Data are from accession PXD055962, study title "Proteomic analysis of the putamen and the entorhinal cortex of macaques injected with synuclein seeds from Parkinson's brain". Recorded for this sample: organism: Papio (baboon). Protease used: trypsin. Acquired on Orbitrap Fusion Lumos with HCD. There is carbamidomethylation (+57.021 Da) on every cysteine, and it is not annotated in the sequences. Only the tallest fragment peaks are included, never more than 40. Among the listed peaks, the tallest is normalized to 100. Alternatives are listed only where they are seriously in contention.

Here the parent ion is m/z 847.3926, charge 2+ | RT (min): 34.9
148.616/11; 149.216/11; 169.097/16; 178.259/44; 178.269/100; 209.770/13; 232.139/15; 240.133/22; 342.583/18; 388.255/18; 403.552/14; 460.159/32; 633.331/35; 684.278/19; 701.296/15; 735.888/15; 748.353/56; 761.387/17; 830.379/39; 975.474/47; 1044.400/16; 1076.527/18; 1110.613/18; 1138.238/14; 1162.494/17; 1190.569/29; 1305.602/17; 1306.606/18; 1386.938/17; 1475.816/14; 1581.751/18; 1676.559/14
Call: VSAMDNTQVDGSASVGR
Match confidence: highly likely, 90%
Elemental formula: C66H112N22O28S
Precursor mass error: -1.8 ppm
Share of listed intensity explained: 36%
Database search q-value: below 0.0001
Source protein: Erythrocyte membrane protein band 4.1 like 1 (EPB41L1, A0A2I3M5V1)
Order taken from the database: V1-M4, Q8-V9, G11-V15, G16-R17
Fragment assignments:
y8	748.353
y10	975.474
y7	633.331
y12	1190.569
b3-18	240.133
y13 13C	1306.606
y11	1076.527
y13	1305.602
b2-18	169.097
y2	232.139